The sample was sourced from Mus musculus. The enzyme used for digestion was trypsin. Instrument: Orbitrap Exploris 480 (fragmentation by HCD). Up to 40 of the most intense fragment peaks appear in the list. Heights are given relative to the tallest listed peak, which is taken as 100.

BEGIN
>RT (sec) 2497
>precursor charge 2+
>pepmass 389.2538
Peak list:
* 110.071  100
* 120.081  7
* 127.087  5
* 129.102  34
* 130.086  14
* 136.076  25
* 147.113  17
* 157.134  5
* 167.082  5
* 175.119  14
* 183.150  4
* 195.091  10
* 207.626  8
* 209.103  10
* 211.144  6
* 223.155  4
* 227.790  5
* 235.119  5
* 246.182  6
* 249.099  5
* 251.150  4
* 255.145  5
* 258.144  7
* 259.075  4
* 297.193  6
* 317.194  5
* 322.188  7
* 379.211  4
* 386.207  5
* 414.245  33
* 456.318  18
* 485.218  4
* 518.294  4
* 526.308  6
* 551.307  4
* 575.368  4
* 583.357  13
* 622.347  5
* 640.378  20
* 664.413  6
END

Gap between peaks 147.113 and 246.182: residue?
Observed 99.069, residue mass 99.068, matched to valine (V).

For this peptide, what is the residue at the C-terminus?
Lysine, K.

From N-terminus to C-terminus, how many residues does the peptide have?
Number of residues: 7.

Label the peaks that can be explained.
147.113 y(1) +K, 246.182 y(2) +V, 456.318 y(4) +PI, 297.193 y(5)^2 +H, 664.413 y(6) +A, 322.188 b(3) +IAH, 129.102 y(1)-H2O, 130.086 y(1)-NH3, 157.134 a(2), 110.071 imm(H)

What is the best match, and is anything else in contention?
IAHPIVK 0.99

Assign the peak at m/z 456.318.
Peak at m/z 456.318, assigned y(4): the last 4 residues (PIVK), charge 1+.